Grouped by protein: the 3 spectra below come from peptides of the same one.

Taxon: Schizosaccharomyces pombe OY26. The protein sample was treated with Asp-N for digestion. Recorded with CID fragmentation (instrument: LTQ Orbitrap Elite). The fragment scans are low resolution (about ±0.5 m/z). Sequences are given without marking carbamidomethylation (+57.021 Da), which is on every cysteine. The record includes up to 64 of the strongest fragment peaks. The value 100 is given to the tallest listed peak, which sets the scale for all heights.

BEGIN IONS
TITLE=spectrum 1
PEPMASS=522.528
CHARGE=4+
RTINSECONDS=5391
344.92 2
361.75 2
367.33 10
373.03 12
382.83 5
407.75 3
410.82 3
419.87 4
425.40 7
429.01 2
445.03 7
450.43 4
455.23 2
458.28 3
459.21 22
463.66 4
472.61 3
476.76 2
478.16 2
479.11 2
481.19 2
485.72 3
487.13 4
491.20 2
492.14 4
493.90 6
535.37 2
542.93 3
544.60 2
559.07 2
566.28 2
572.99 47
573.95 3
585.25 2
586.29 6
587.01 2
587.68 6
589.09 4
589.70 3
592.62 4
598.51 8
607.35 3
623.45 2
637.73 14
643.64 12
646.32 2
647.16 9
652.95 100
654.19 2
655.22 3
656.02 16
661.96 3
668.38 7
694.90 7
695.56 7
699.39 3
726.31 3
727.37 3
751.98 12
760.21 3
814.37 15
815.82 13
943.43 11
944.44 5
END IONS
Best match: DRVLRYNNIEDLKYYL (99%)
Peak assignments:
y(3)	458.28
b(7)^2	459.21
b(9)^2	572.99
y(4)	586.29
b(14)^3	598.51
b(10)^2	637.73
b(15)^3	652.95
y(5)	699.39
y(6)	814.37
b(13)^2	815.82
y(7)	943.43
y(7) M+1	944.44

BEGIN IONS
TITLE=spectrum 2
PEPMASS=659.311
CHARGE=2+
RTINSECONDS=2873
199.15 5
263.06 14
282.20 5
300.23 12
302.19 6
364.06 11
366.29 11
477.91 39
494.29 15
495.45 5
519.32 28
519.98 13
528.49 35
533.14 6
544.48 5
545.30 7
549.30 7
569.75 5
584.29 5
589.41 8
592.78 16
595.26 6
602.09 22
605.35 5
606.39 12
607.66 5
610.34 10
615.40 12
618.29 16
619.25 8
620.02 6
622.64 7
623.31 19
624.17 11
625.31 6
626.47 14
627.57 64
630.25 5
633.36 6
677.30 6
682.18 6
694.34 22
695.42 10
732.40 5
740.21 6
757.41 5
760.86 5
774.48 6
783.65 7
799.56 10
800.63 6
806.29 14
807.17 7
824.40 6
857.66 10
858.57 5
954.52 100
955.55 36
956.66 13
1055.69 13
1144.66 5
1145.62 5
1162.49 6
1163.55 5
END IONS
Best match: DM(ox)TPYAEKPIH (99%)
Peak assignments:
b(2)	263.06
b(3)	364.06
y(3)	366.29
y(8)^2	477.91
y(4)	494.29
y(4) M+1	495.45
y(9)-H2O^2	519.32
y(9)^2	528.49
y(10)-H2O^2	592.78
y(10)^2	602.09
y(5)-H2O	605.35
y(5)	623.31
y(6)	694.34
y(6) M+1	695.42
b(7)-H2O	806.29
b(7)-H2O M+1	807.17
b(7)	824.40
y(8)	954.52
y(8) M+1	955.55
y(9)	1055.69
b(10)-H2O	1144.66
b(10)-NH3	1145.62
b(10)	1162.49
b(10) M+1	1163.55

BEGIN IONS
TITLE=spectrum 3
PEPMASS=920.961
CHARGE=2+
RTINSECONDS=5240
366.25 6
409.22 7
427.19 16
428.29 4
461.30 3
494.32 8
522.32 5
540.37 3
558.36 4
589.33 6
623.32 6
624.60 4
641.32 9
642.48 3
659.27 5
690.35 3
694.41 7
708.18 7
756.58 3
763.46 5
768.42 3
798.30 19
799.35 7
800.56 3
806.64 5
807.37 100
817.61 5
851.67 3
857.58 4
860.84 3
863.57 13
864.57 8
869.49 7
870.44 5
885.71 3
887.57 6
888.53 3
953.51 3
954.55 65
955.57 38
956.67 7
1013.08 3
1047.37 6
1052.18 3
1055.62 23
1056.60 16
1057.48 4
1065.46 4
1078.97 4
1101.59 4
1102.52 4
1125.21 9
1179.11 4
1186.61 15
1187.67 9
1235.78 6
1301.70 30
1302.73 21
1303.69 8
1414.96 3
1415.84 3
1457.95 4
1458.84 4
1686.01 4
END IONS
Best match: DLPTIDMTPYAEKPIH (99%)
Peak assignments:
y(3)	366.25
b(4)-H2O	409.22
b(4)	427.19
b(4) M+1	428.29
y(4)	494.32
b(5)-H2O	522.32
b(5)	540.37
y(5)	623.32
y(6)	694.41
b(7)-H2O	768.42
y(14)^2	807.37
y(7)	857.58
y(15)^2	863.57
b(8)-H2O	869.49
b(8)-H2O M+1	870.44
b(8)	887.57
b(8) M+1	888.53
y(8)	954.55
y(8) M+1	955.57
y(9)	1055.62
y(9) M+1	1056.60
y(10)	1186.61
y(10) M+1	1187.67
y(11)	1301.70
y(11) M+1	1302.73
b(15)	1686.01

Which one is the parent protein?
Ornithine aminotransferase car2 (car2, Q9P7L5).

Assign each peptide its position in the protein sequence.
DRVLRYNNIEDLKYYL (185-200), DLPTIDMTPYAEKPIH (423-438), DMTPYAEKPIH (428-438).

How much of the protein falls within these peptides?
Coverage = 32/438 residues = 7%.